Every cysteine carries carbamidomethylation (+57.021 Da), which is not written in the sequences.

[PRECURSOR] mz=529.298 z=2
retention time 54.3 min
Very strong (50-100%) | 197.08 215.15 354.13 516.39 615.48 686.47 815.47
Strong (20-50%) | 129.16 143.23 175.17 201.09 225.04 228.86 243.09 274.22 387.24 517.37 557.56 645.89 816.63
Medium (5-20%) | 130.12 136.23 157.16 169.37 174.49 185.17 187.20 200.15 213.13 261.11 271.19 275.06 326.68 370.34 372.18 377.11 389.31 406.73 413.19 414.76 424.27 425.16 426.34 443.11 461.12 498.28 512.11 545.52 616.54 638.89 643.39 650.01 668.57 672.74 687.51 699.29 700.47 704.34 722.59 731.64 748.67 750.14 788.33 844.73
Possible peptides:
  EIEAVELVR, probability 99%
PTMs: none; Theoretical neutral mass: 1056.5815 Da; Bond coverage: 7 of 8; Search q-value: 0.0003; Protein match: ATP synthase epsilon chain (atpC, A0A1S1P610); Position in protein: 97-105; Taxon: Methylorubrum extorquens; Order not shown by the fragments: E1-I2
Annotated peaks:
- y1 +R, 175.17
- y2 +V, 274.22
- y3 +L, 387.24
- y4 +E, 516.39
- y5 +V, 615.48
- y6 +A, 686.47
- y7 +E, 815.47
- b2 +EI, 243.09
- b3 +E, 372.18
- y1-H2O, 157.16
- b3-H2O, 354.13
- b4-H2O, 425.16
- a2, 215.15
- y4 isotope, 517.37
- y5 isotope, 616.54
- y6 isotope, 687.51
- y7 isotope, 816.63

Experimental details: Sample: Methylorubrum extorquens PA1. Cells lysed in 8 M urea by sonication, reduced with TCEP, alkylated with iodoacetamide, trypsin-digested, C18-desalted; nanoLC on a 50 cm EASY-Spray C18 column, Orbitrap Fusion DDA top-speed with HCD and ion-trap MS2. Recorded for this sample: strain: PA1; material: bacterial cells. The peptides result from digestion with trypsin. Measured on Orbitrap Fusion (HCD). Fragment m/z values are accurate only to about 0.5.